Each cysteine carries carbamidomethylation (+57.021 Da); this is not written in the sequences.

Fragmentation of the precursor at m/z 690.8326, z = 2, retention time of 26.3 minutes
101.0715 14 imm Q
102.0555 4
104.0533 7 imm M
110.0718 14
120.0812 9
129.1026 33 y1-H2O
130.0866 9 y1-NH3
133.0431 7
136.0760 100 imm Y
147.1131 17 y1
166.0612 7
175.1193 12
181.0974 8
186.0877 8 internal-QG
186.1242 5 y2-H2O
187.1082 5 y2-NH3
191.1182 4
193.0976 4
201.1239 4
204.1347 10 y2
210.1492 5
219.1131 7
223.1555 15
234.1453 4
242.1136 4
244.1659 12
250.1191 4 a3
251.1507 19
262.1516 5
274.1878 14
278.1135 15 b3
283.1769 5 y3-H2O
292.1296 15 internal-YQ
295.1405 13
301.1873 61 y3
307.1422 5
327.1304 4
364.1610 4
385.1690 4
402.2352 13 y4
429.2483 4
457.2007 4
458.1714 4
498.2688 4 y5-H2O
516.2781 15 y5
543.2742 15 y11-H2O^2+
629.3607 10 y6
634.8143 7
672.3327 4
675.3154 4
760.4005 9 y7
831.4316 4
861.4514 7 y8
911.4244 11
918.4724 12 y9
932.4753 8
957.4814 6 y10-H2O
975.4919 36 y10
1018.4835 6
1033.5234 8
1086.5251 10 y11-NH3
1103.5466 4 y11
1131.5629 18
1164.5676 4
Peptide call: GGYQGGTMINTPGK
Confidence: 0.99
Next best: nothing close
Chemical formula: C58H93N17O20S
Monoisotopic mass: 1379.6503 Da
Precursor mass error: +0.2 ppm
Intensity explained: 62%
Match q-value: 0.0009
Protein match: Replication protein A 32 kDa subunit-like (LOC116303746, A0A6P8ISI1)
Stretches of unproven order: G1-Y3

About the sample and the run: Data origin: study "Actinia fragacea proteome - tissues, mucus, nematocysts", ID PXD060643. Source organism: Actinia fragacea. Sample details: extract: SDT buffer protein extract, trypsin digest. The protease used was trypsin. Recorded with HCD fragmentation (instrument: Q Exactive HF).